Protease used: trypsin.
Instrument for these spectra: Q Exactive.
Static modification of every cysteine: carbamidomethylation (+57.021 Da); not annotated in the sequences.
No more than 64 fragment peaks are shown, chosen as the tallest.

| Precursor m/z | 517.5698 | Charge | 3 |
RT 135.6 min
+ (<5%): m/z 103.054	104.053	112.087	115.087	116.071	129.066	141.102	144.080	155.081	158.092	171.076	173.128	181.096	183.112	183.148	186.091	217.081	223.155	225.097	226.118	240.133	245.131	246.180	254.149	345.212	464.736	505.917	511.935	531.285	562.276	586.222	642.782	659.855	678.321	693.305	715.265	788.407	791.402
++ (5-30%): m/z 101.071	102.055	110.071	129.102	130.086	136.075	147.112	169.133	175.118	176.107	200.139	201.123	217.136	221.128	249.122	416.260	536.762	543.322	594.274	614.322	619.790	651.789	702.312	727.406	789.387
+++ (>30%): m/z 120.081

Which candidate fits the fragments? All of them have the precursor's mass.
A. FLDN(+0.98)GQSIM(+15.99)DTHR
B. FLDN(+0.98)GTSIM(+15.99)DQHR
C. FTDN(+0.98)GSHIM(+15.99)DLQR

FTDN(+0.98)GSHIM(+15.99)DLQR (C). Matching the b and y ions to the spectrum gives 2 for A, 2 for B and 11 for C.

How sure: high, 99%
Fragment annotation: [(101.071, "Q immonium"), (104.053, "M immonium"), (110.071, "H immonium"), (112.087, "R-17 immonium"), (120.081, "F immonium"), (158.092, "y1-17"), (175.118, "y1"), (217.081, "internal TD"), (221.128, "a2"), (225.097, "internal SH"), (249.122, "b2"), (416.260, "y3"), (464.736, "y7^2"), (531.285, "y4"), (536.762, "y9^2"), (562.276, "y10-64^2"), (594.274, "y10^2"), (614.322, "y5-64"), (619.790, "y11-64^2"), (642.782, "y11-18^2"), (651.789, "y11^2"), (678.321, "y5"), (693.305, "y12-18^2"), (702.312, "y12^2"), (727.406, "y6-64"), (791.402, "y6")]